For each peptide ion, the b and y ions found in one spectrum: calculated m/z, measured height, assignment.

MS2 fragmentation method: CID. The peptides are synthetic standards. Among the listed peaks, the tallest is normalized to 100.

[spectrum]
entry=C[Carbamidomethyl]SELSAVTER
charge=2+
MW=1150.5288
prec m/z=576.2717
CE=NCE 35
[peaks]
mass=175.119;height=7 y_1
mass=248.070;height=16 b_2
mass=288.161;height=3 y_5^2
mass=304.162;height=6 y_2
mass=331.677;height=1 y_6^2
mass=377.113;height=36 b_3
mass=388.219;height=4 y_7^2
mass=405.209;height=52 y_3
mass=452.740;height=1 y_8^2
mass=490.197;height=35 b_4
mass=496.256;height=2 y_9^2
mass=504.278;height=34 y_4
mass=648.266;height=8 b_6
mass=662.347;height=100 y_6
mass=747.334;height=15 b_7
mass=775.431;height=47 y_7
mass=848.382;height=6 b_8
mass=904.473;height=37 y_8
mass=977.424;height=3 b_9
mass=991.505;height=3 y_9

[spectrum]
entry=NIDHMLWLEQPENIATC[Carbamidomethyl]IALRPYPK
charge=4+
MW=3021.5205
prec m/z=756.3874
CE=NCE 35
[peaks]
mass=228.134;height=1 b_2
mass=244.166;height=1 y_2
mass=258.494;height=1 y_6^3
mass=282.173;height=1 y_7^3
mass=306.134;height=1 b_5^2
mass=343.161;height=1 b_3
mass=362.676;height=1 b_6^2
mass=373.211;height=1 y_9^3
mass=387.237;height=1 y_6^2
mass=406.894;height=1 y_10^3
mass=407.229;height=1 y_3
mass=422.756;height=1 y_7^2
mass=430.573;height=1 y_11^3
mass=455.716;height=2 b_7^2
mass=468.267;height=1 y_12^3
mass=479.298;height=1 y_8^2
mass=480.220;height=1 b_4
mass=504.282;height=2 y_4
mass=506.282;height=1 y_13^3
mass=512.258;height=8 b_8^2
mass=549.296;height=1 y_14^3
mass=559.313;height=1 y_9^2
mass=576.779;height=18 b_9^2
mass=609.837;height=1 y_10^2
mass=611.261;height=2 b_5
mass=624.333;height=6 y_16^3
mass=640.808;height=21 b_10^2
mass=645.355;height=7 y_11^2
mass=660.383;height=1 y_5
mass=689.335;height=1 b_11^2
mass=701.897;height=2 y_12^2
mass=724.345;height=7 b_6
mass=767.068;height=1 y_19^3
mass=773.467;height=1 y_6
mass=810.877;height=1 b_13^2
mass=823.440;height=3 y_14^2
mass=840.423;height=1 b_21^3
mass=844.504;height=1 y_7
mass=871.967;height=100 y_15^2
mass=894.129;height=1 y_22^3
mass=902.938;height=1 b_15^2
mass=910.424;height=12 b_7
mass=932.472;height=6 y_23^3
mass=935.996;height=28 y_16^2
mass=953.462;height=1 b_16^2
mass=957.588;height=1 y_8
mass=959.479;height=1 b_24^3
mass=1000.517;height=19 y_17^2
mass=1023.508;height=11 b_8
mass=1033.477;height=1 b_17^2
mass=1057.059;height=3 y_18^2
mass=1117.619;height=1 y_9
mass=1125.538;height=1 b_19^2
mass=1152.551;height=5 b_9
mass=1206.641;height=1 y_20^2
mass=1218.666;height=1 y_10
mass=1260.130;height=1 b_21^2
mass=1272.161;height=1 y_21^2
mass=1280.609;height=4 b_10
mass=1289.703;height=1 y_11
mass=1308.657;height=1 b_22^2
mass=1340.691;height=1 y_22^2
mass=1398.204;height=1 y_23^2
mass=1402.787;height=1 y_12
mass=1506.705;height=1 b_12

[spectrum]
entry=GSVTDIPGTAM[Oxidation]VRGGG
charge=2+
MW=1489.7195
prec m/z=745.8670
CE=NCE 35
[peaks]
mass=244.129;height=1 b_3
mass=345.177;height=1 b_4
mass=346.183;height=2 y_4
mass=411.200;height=1 y_9^2
mass=445.252;height=2 y_5
mass=460.204;height=7 b_5
mass=516.269;height=3 y_11^2
mass=573.288;height=27 b_6
mass=592.287;height=3 y_6
mass=624.306;height=2 y_13^2
mass=651.330;height=2 b_13^2
mass=663.324;height=4 y_7
mass=670.341;height=1 b_7
mass=673.840;height=1 y_14^2
mass=679.840;height=2 b_14^2
mass=708.351;height=2 b_15^2
mass=717.356;height=1 y_15^2
mass=727.362;height=3 b_8
mass=764.372;height=1 y_8
mass=821.393;height=3 y_9
mass=828.410;height=2 b_9
mass=899.447;height=2 b_10
mass=918.446;height=100 y_10
mass=1031.530;height=5 y_11
mass=1046.482;height=1 b_11
mass=1145.551;height=2 b_12
mass=1146.557;height=3 y_12
mass=1247.605;height=1 y_13
mass=1301.652;height=1 b_13

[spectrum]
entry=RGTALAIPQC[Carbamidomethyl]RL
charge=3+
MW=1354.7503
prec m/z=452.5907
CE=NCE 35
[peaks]
mass=132.102;height=1 y_1
mass=144.605;height=1 y_2^2
mass=193.611;height=1 b_4^2
mass=214.130;height=1 b_2
mass=224.620;height=1 y_3^2
mass=250.153;height=1 b_5^2
mass=285.672;height=5 b_6^2
mass=288.203;height=1 y_2
mass=288.650;height=1 y_4^2
mass=315.178;height=1 b_3
mass=337.176;height=100 y_5^2
mass=342.214;height=32 b_7^2
mass=386.215;height=1 b_4
mass=390.740;height=1 b_8^2
mass=393.718;height=4 y_6^2
mass=429.237;height=1 y_7^2
mass=448.234;height=1 y_3
mass=485.779;height=1 y_8^2
mass=499.299;height=2 b_5
mass=534.785;height=1 b_10^2
mass=570.336;height=34 b_6
mass=576.292;height=1 y_4
mass=600.332;height=1 y_11^2
mass=612.835;height=9 b_11^2
mass=673.345;height=43 y_5
mass=683.420;height=35 b_7
mass=786.429;height=1 y_6
mass=857.466;height=1 y_7

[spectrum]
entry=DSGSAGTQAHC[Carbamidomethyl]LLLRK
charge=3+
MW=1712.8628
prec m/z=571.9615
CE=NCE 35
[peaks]
mass=203.066;height=4 b_2
mass=260.088;height=2 b_3
mass=265.195;height=1 y_4^2
mass=303.214;height=1 y_2
mass=347.120;height=4 b_4
mass=401.752;height=1 y_6^2
mass=416.298;height=2 y_3
mass=418.157;height=7 b_5
mass=456.694;height=3 b_10^2
mass=470.281;height=2 y_7^2
mass=475.178;height=3 b_6
mass=505.800;height=9 y_8^2
mass=529.382;height=5 y_4
mass=569.829;height=1 y_9^2
mass=593.251;height=1 b_12^2
mass=620.353;height=8 y_10^2
mass=642.466;height=2 y_5
mass=648.864;height=48 y_11^2
mass=649.793;height=42 b_13^2
mass=684.382;height=64 y_12^2
mass=704.285;height=2 b_8
mass=706.335;height=2 b_14^2
mass=727.898;height=31 y_13^2
mass=756.409;height=100 y_14^2
mass=775.322;height=2 b_9
mass=784.386;height=3 b_15^2
mass=799.925;height=2 y_15^2
mass=802.497;height=1 y_6
mass=912.381;height=1 b_10
mass=939.556;height=1 y_7
mass=1010.593;height=1 y_8
mass=1138.651;height=1 y_9
mass=1298.579;height=1 b_13
mass=1367.758;height=1 y_12

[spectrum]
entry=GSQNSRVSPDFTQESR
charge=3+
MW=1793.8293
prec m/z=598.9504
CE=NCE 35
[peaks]
mass=175.119;height=1 y_1
mass=196.100;height=1 y_3^2
mass=260.130;height=2 y_4^2
mass=262.151;height=17 y_2
mass=273.119;height=2 b_3
mass=310.654;height=7 y_5^2
mass=315.651;height=2 b_6^2
mass=365.186;height=6 b_7^2
mass=384.188;height=8 y_6^2
mass=387.162;height=5 b_4
mass=391.194;height=47 y_3
mass=408.702;height=51 b_8^2
mass=441.701;height=1 y_7^2
mass=457.228;height=14 b_9^2
mass=474.194;height=3 b_5
mass=514.741;height=20 b_10^2
mass=519.252;height=39 y_4
mass=583.278;height=9 y_10^2
mass=588.276;height=37 b_11^2
mass=620.300;height=45 y_5
mass=630.295;height=26 b_6
mass=638.799;height=18 b_12^2
mass=661.328;height=6 y_11^2
mass=702.829;height=19 b_13^2
mass=704.844;height=32 y_12^2
mass=729.364;height=29 b_7
mass=761.866;height=100 y_13^2
mass=767.350;height=51 b_14^2
mass=767.368;height=51 y_6
mass=810.866;height=6 b_15^2
mass=816.396;height=88 b_8
mass=825.895;height=35 y_14^2
mass=869.411;height=1 y_15^2
mass=882.395;height=13 y_7
mass=913.449;height=1 b_9
mass=979.448;height=73 y_8
mass=1028.476;height=6 b_10
mass=1066.480;height=8 y_9
mass=1165.548;height=1 y_10
mass=1175.544;height=3 b_11
mass=1276.592;height=1 b_12